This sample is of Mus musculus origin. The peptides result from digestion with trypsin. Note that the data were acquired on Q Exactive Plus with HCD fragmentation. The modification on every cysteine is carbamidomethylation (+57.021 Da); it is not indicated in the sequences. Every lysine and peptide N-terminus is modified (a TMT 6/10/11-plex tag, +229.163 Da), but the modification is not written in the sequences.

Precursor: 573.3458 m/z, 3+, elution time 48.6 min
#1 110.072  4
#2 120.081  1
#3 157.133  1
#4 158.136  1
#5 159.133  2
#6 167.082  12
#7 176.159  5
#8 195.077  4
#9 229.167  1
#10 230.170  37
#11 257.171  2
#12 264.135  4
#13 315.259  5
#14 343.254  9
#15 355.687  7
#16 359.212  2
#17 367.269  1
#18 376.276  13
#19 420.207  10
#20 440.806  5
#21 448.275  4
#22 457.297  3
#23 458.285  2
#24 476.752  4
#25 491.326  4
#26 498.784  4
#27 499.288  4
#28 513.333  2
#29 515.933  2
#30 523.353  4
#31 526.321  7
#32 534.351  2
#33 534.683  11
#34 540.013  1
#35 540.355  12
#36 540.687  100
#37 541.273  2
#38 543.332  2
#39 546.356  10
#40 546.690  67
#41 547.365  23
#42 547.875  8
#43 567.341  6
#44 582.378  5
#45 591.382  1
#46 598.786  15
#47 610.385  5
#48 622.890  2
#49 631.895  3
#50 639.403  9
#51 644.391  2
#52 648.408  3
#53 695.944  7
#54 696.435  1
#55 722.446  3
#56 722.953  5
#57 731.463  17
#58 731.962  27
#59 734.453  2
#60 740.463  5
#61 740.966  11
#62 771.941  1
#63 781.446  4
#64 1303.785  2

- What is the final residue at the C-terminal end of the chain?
  Lysine, i.e. K.

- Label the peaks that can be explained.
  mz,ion
376.276,y1
367.269,y2++
440.806,y3++
491.326,y4++
547.875,y5++
343.254,b1
457.297,b2
582.378,y6-H3PO4++
526.321,b3-H3PO4
639.403,b4-H3PO4
622.890,b7-H3PO4++
315.259,a1
540.687,precursor-H3PO4+++
567.341,precursor-H2O+++
120.081,immonium F
230.170,intact tag

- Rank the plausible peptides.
  INS[+79.9663]LTFKK (almost certain)

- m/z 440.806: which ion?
  Identity of m/z 440.806: y3++ - the last 3 residues (FKK), charge 2+.

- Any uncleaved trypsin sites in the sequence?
  1 left uncut: after K7.